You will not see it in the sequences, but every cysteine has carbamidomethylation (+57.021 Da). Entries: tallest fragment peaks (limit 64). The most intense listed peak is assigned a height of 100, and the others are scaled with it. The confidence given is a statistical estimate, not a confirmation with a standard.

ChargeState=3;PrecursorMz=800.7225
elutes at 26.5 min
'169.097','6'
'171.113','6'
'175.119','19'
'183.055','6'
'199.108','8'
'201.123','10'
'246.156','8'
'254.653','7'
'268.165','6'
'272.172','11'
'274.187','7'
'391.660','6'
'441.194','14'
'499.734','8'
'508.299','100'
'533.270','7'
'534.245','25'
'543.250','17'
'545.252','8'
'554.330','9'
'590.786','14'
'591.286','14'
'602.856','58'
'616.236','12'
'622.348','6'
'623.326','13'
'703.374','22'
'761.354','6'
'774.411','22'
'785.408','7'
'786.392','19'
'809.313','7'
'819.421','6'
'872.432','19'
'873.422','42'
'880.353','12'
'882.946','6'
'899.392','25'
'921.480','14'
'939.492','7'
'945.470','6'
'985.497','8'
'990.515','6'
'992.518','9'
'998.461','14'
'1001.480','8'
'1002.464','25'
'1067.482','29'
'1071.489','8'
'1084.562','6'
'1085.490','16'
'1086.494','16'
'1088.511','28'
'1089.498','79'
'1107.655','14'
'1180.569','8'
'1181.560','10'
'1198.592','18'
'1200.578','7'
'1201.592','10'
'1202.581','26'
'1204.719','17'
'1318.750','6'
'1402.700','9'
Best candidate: TPEQCPSVVSLLSESYN(deam)PHVR
Estimated confidence: confident
Formula: C103H162N28O36S
Error: +1.2 ppm
Matched intensity: 52%
Cleavages seen: 14 of 20
Protein match: 26S proteasome non-ATPase regulatory subunit 1 (PSMD1, Q99460)
Protein positions: 629-649
Organism: Homo sapiens
Precursor neutral mass: 2399.146 Da
Peak assignments: y4 (508.30), y9 (1089.50), y7 (873.42), b10-H2O (1067.48), y10 (1202.58), y8 (1002.46), b8 (899.39), y1 (175.12), y6 (786.39), b10 isotope (1086.49), b10 (1085.49), b9 (998.46), y5 (623.33), b5 (616.24), b11-NH3 (1181.56), internal-SL (201.12), y12 (1402.70), y9-H2O (1071.49), y9(2+) (545.25), b11-H2O (1180.57), b2 (199.11), y4(2+) (254.65), y2 (274.19), prec(2+) (1200.58), a2 (171.11)

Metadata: Origin (species): Homo sapiens. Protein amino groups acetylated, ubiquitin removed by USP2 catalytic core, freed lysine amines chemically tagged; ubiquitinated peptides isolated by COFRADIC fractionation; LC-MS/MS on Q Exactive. Recorded for this sample: run type: fraction series; strain: Jurkat; material: cell lysate; extract: ubiquitinated peptides (COFRADIC enrichment); method: Q Exactive. The protein sample was treated with trypsin for digestion. The fragmentation method was HCD.